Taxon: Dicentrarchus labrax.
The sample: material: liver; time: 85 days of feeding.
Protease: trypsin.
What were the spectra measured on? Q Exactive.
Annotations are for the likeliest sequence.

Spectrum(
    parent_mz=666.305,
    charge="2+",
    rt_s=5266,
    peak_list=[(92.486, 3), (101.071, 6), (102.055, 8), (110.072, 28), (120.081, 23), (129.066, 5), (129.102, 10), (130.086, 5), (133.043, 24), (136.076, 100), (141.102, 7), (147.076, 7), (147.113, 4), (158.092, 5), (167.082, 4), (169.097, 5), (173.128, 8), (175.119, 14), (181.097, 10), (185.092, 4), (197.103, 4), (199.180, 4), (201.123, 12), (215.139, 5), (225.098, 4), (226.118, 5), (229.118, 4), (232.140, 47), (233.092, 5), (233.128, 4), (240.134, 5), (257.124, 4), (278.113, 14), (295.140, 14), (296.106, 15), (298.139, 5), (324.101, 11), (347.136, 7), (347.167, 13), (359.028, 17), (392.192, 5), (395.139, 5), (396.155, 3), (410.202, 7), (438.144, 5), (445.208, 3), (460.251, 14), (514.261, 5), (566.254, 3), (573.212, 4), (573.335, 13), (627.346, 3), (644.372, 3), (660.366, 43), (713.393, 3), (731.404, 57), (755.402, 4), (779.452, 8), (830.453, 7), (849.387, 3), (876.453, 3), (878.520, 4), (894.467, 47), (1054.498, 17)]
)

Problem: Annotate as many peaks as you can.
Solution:
  175.119 y1 +R
  232.140 y2 +G
  347.167 y3 +N(deam)
  460.251 y4 +L
  573.335 y5 +L
  660.366 y6 +S
  731.404 y7 +A
  894.467 y8 +Y
  1054.498 y9 +C(cam)
  278.113 b3 +GGY
  438.144 b4 +C(cam)
  158.092 y1-NH3
  713.393 y7-H2O
  876.453 y8-H2O
  173.128 int. SL-CO
  201.123 int. SL
  229.118 int. LN(deam)
  296.106 int. YC(cam)-CO
  324.101 int. YC(cam)
  395.139 int. C(cam)YA
  133.043 imm C(cam)
  136.076 imm Y

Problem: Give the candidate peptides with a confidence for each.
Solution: GGYC(cam)YASLLN(deam)GR
Assignment confidence: very high
Alternative assignments: n/a

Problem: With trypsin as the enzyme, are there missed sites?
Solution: Zero.

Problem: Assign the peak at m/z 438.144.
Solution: m/z 438.144 represents b4, namely the first 4 residues (GGYC), charge 1+.

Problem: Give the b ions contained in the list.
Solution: b3 and b4.

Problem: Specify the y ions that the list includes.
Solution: y1, y2, y3, y4, y5, y6, y7, y8 and y9.